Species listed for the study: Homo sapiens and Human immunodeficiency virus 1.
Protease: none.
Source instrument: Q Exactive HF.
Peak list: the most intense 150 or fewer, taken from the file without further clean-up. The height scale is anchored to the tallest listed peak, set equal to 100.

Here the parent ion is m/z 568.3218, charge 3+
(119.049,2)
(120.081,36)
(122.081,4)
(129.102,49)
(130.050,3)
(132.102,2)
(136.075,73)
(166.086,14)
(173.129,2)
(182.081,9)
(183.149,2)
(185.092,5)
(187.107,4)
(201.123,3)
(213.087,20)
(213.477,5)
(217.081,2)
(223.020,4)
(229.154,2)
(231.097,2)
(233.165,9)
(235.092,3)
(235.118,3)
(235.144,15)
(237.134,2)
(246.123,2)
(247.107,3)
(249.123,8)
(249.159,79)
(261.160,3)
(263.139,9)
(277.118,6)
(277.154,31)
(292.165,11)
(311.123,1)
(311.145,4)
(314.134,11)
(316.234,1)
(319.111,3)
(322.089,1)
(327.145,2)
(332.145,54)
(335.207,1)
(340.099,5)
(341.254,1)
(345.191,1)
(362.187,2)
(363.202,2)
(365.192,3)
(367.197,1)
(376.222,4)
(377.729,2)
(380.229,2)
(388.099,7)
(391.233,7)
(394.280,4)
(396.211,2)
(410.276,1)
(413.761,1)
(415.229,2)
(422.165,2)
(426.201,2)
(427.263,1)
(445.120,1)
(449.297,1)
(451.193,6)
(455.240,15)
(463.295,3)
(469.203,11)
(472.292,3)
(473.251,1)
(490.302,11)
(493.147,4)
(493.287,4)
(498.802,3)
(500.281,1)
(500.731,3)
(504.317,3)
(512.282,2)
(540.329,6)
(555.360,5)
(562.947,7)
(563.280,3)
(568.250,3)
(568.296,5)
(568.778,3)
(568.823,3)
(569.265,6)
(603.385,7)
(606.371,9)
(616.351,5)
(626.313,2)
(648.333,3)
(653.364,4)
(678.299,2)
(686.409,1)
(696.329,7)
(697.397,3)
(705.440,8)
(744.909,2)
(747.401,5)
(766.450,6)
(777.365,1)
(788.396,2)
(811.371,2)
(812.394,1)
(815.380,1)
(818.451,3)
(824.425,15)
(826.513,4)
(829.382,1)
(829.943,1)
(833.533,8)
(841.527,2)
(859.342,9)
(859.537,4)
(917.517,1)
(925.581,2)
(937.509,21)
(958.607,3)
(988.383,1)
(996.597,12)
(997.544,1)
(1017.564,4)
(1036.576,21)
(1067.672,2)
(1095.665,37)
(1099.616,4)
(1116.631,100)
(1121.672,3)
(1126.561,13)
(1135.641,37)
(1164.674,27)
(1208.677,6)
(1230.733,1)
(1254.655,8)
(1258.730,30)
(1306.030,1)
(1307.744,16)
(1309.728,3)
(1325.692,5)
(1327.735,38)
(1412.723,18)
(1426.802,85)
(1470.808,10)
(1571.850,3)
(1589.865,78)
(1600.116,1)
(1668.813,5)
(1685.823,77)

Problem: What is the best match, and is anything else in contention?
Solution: IYVYKVLKQVHPDT [confident]

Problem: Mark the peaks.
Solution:
136.075	imm Y
185.092	int. PD-CO
213.087	int. PD
217.081	y2-H2O
235.092	y2
235.118	int. HP
235.144	int. YV-CO
237.134	int. VH
249.159	a2
263.139	int. YV
277.154	b2
292.165	int. YK
314.134	y3-H2O
332.145	y3
341.254	int. KVL
365.192	int. QVH
376.222	b3
391.233	int. VYK
426.201	int. YVY
451.193	y4-H2O
469.203	y4
490.302	int. VYKV
493.287	int. KQVH
504.317	b8 2+
686.409	b11 2+
696.329	y6
766.450	b6
824.425	y7
937.509	y8
1036.576	y9
1164.674	y10
1309.728	y11-H2O
1327.735	y11
1426.802	y12
1571.850	y13-H2O
1589.865	y13

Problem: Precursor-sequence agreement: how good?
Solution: Referenced to the computed m/z of 568.3224, the error is -1.1 ppm.